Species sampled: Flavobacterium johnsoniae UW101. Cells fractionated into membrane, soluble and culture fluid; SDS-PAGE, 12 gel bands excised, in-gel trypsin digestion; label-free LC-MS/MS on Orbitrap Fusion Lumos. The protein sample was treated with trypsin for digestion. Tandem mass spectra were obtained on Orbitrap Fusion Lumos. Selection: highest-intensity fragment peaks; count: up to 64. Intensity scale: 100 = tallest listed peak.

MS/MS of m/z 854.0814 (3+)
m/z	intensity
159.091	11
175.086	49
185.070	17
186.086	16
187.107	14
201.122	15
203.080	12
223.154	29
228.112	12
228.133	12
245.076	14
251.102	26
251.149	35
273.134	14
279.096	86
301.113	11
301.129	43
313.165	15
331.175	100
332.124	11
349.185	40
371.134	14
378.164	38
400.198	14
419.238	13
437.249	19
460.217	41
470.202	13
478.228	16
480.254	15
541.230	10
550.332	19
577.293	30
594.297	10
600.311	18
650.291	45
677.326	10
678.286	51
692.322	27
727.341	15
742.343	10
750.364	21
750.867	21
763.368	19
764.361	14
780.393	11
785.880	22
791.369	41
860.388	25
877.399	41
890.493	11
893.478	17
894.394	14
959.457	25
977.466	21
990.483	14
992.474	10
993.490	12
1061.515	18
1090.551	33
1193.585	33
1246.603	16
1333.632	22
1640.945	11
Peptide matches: {"YDVYHISVLHSGQAINADVEW[Oxidation]K": "likely, 75%"}
Precursor neutral mass: 2559.222 Da
What each peak is: 349.185 (y2), 478.228 (y3), 577.293 (y4), 692.322 (y5), 877.399 (y7), 990.483 (y8), 1061.515 (y9), 1246.603 (y11), 1333.632 (y12), 279.096 (b2), 378.164 (b3), 541.230 (b4), 678.286 (b5), 791.369 (b6), 977.466 (b8), 1090.551 (b9), 750.364 (b13++), 785.880 (b14++), 992.474 (b18++), 331.175 (y2-H2O), 460.217 (y3-H2O), 727.341 (y13-NH3++), 860.388 (b7-H2O), 959.457 (b8-H2O), 677.326 (b12-H2O++), 251.102 (a2), 650.291 (a5), 186.086 (GQ internal), 187.107 (SV internal), 201.122 (IS internal), 223.154 (HI-CO internal), 228.133 (IN internal), 251.149 (HI internal), 273.134 (YH-CO internal), 301.113 (NAD internal), 301.129 (YH internal), 332.124 (EW[Oxidation] internal), 400.198 (VYH internal), 437.249 (HISV internal), 159.091 (Imm-W), 750.867 (b13++ isotope)